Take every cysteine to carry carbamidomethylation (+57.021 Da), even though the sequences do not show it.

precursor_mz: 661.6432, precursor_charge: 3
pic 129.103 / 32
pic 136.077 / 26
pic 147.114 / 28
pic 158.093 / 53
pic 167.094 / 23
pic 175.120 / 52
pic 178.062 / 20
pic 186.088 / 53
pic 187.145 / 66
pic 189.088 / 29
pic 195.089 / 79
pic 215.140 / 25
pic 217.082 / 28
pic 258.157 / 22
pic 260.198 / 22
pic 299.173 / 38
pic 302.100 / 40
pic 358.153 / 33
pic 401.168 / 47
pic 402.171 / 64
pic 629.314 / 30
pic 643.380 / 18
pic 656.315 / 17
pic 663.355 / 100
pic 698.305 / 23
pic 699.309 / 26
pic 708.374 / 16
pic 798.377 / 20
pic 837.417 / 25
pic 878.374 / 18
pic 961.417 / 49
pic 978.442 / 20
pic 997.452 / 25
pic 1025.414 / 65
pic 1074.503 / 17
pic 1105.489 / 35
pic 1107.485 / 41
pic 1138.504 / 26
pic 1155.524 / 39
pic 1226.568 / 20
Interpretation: GHYLNATAGTCEEM[+31.9898]IKR
Match confidence: uncertain, 45%
Also possible: GHYLNATAGTCEEM[+31.9898]LKR (uncertain, 45%)
The sequence fits with Ile and with Leu.
Measured neutral mass: 1981.908 Da
Peak labels for the first candidate: 175.12 -> y1; 708.37 -> y5; 837.42 -> y6; 997.45 -> y7; 1155.52 -> y9; 1226.57 -> y10; 195.09 -> b2; 358.15 -> b3; 656.32 -> b6; 158.09 -> y1-NH3; 1138.50 -> y9-NH3; 167.09 -> a2; 299.17 -> internal LNA; 136.08 -> imm Y

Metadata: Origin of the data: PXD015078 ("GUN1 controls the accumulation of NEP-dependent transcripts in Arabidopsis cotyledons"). The biological source of the sample is Arabidopsis thaliana. Sample details: strain: Col-0; genotype: wild type; material: seedlings (cotyledons); treatment: none (no lincomycin); time: 6 days after sowing; extract: soluble protein fraction. The peptides come from proteins digested with trypsin. Instrument used: Q Exactive.